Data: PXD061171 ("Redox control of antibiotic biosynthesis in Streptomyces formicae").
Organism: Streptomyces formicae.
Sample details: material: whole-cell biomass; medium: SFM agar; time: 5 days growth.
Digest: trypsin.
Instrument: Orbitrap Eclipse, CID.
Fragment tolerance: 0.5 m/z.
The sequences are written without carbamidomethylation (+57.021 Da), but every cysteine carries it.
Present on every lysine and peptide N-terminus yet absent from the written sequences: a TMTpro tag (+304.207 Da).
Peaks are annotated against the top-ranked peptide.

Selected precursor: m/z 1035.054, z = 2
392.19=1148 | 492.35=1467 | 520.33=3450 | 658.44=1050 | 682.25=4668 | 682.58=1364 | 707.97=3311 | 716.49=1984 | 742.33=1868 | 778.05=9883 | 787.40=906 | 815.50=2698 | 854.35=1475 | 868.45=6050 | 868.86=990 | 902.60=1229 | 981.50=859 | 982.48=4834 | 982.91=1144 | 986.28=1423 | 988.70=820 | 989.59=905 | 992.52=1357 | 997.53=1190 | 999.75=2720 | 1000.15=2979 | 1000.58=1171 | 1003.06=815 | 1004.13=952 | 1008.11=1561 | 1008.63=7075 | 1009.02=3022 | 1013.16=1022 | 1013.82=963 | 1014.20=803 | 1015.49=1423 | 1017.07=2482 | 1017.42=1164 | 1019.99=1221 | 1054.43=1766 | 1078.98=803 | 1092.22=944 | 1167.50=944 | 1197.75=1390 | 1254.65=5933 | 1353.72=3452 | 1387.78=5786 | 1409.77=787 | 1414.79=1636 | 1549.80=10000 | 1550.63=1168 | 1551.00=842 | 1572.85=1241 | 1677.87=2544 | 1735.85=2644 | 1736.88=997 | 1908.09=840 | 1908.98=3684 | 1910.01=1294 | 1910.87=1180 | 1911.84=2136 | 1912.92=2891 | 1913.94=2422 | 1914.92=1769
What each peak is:
682.25: y(5)
854.35: y(7) +GD
1054.43: y(9) +SL
1167.50: y(10) +L
1254.65: y(11) +S
1353.72: y(12) +V
1549.80: y(14) +PV
1677.87: y(16) +GA
392.19: b(1) +S
520.33: b(3) +GA
716.49: b(5) +PV
815.50: b(6) +V
902.60: b(7) +S
1015.49: b(8) +L
1387.78: b(12)
997.53: b(8)-H2O
1197.75: b(10)-H2O
492.35: a(3)
1550.63: y(14) iso1
Proposed sequence: SGAPVVSLSLGDTCVFR
Est. probability: 99%
Molecular formula: C84[13C]7H150N22[15N]2O28S | Calculated mass: 2068.0948 Da | Bond coverage: 8 of 16 | Protein match: Alkylated DNA repair protein AlkB (KY5_0826c, A0A291Q300) | Measured neutral mass: 2068.093 Da